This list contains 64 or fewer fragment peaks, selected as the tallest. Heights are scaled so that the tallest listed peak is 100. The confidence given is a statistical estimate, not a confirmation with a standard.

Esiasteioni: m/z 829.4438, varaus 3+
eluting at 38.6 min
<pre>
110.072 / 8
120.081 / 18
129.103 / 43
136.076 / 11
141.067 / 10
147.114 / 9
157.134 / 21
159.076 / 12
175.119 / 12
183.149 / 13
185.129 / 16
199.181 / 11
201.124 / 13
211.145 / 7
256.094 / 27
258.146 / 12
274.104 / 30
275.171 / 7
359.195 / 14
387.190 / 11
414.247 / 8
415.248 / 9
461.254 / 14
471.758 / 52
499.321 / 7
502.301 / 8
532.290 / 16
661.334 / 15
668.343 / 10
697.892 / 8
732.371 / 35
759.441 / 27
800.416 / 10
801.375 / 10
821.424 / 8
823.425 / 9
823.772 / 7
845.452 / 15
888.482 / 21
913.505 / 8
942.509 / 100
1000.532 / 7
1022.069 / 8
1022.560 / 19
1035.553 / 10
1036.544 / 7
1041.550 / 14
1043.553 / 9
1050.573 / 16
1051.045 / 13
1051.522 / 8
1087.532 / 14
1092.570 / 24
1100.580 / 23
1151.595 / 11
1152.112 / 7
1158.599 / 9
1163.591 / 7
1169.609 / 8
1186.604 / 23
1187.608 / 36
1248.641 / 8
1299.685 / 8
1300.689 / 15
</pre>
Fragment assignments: y1 (147.114), y2 (275.171), y3 (461.254), y4 (532.290), y5 (661.334), y6 (732.371), y7 (845.452), y8 (942.509), y8(2+) (471.758), y9 (1043.553), y10 (1100.580), y11 (1187.608), y12 (1300.689), b2 (159.076), b3 (274.104), b4 (387.190), b11 (1087.532), b12 (1186.604), b13 (1299.685), b17(2+) (821.424), y1-H2O (129.103), y2-NH3 (258.146), y11-H2O (1169.609), y20-H2O(2+) (1041.550), b2-H2O (141.067), b3-H2O (256.094), a4 (359.195), a12 (1158.599), p-H2O(3+) (823.425), internal-PL-CO (183.149), internal-LS (201.124), internal-PL (211.145), internal-PLAEAW (668.343)
What it could be:
  GTDLGEDLKTGVLSGTPLAEAWQK [90%]
PTMs: none | Elemental formula: C109H176N28O38 | Error: +15.9 ppm | Bond coverage: 16 of 23 | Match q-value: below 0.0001 | Source protein: Methyl-accepting chemotaxis protein (DVU_1884, Q72AV6) | Residues: 140-163 | Taxon: Nitratidesulfovibrio vulgaris | Neutral mass: 2485.310 Da | Order not shown by the fragments: G1-T2, G5-G11
Likely also present: AIEEPLRQIASNAGFEGSIVVER (3+), giving y1 (175.119), b2 (185.129), y4 (502.301), y7 (759.441), y8 (888.482), y9 (1035.553), y10 (1092.570)

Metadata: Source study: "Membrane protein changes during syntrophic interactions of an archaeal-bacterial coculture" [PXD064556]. The study covers Nitratidesulfovibrio vulgaris str. Hildenborough and Methanococcus maripaludis S2. Experimental condition: material: whole cells; medium: CCMA medium, anaerobic, 37 °C; time: stationary phase. The proteins underwent trypsin digestion. Data were collected with HCD fragmentation on Orbitrap Exploris 480.